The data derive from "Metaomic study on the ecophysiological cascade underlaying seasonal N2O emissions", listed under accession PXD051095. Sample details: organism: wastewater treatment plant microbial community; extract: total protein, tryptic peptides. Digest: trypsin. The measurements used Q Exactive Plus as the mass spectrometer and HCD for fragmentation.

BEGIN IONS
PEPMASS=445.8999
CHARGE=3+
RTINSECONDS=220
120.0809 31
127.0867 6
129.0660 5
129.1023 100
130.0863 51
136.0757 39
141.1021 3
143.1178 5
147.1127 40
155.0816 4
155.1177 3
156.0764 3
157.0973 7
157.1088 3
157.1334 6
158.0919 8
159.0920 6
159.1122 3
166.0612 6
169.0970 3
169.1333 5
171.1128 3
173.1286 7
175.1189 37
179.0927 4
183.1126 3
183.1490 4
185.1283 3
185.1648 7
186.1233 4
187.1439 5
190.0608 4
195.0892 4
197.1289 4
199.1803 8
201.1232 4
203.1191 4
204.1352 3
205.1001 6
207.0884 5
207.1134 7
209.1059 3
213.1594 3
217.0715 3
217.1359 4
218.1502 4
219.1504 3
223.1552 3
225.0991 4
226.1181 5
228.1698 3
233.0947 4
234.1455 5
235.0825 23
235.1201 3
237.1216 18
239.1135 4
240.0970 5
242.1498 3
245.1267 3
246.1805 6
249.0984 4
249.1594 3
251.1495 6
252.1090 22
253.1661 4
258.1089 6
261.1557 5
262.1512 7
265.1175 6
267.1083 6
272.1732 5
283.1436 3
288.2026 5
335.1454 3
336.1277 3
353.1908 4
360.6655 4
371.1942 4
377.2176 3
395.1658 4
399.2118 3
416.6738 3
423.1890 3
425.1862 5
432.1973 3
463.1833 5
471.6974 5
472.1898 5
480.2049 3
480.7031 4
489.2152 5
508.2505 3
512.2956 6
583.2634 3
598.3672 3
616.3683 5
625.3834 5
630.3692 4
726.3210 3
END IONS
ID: NHTMVHEQLVK, confident
Mass error: +1.0 ppm
Share of listed intensity explained: 39%
Bond coverage: 7 of 10
Protein match: Citrate synthase (gltA, A0A6A7RYD4)
Location: 112-122
Measured neutral mass: 1334.678 Da
Order taken from the database: N1-H2, T3-V5
Fragment ions: 147.1127 [y1] | 246.1805 [y2] | 616.3683 [y5] | 377.2176 [y6^2+] | 252.1090 [b2] | 583.2634 [b5] | 360.6655 [b6^2+] | 425.1862 [b7^2+] | 489.2152 [b8^2+] | 129.1023 [y1-H2O] | 130.0863 [y1-NH3] | 228.1698 [y2-H2O] | 235.0825 [b2-NH3] | 335.1454 [b3-H2O] | 336.1277 [b3-NH3] | 416.6738 [b7-NH3^2+] | 480.7031 [b8-NH3^2+] | 371.1942 [int EQL] | 395.1658 [int HEQ] | 508.2505 [int HEQL]